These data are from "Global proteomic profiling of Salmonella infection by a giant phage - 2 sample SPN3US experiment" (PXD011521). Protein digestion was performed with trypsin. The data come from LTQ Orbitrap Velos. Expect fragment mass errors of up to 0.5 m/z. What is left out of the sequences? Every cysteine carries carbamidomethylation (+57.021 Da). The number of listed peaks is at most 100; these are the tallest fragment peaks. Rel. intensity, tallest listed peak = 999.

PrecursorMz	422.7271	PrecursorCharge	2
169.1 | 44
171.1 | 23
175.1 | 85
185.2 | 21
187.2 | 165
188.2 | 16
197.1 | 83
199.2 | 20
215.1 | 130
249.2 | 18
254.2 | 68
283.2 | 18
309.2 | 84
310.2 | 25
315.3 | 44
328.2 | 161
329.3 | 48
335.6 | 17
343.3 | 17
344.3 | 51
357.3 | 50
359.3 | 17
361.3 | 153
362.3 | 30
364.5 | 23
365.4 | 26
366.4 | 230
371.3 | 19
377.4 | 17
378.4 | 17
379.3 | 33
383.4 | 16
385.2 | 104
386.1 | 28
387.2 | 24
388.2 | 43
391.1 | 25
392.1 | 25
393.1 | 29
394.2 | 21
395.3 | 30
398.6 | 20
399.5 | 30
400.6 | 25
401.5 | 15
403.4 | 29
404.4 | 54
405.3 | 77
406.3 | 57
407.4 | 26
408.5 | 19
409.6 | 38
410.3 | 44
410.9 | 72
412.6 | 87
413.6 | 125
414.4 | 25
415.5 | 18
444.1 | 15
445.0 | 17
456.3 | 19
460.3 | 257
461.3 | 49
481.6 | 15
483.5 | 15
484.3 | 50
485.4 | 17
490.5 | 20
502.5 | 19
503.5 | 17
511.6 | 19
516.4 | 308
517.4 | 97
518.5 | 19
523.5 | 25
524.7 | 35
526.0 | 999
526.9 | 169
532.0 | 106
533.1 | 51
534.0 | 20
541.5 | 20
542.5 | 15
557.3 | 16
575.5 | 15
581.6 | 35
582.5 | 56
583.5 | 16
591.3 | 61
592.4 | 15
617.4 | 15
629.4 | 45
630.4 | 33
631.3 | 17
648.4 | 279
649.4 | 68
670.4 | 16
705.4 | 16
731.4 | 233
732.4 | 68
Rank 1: (+26.02)-LGGMVWR
How sure: leaning, 75%
Alternatives: -
Peak assignments: 648.4 y5; 460.3 y3; 361.3 y2; 413.6 precursor-H2O 2+; 385.2 b4; 175.1 y1; 197.1 b2; 254.2 b3; 649.4 y5 isotope; 591.3 y4; 484.3 b5; 461.3 y3 isotope; 169.1 a2; 362.3 y2 isotope; 386.1 b4 isotope; 485.4 b5 isotope; 592.4 y4 isotope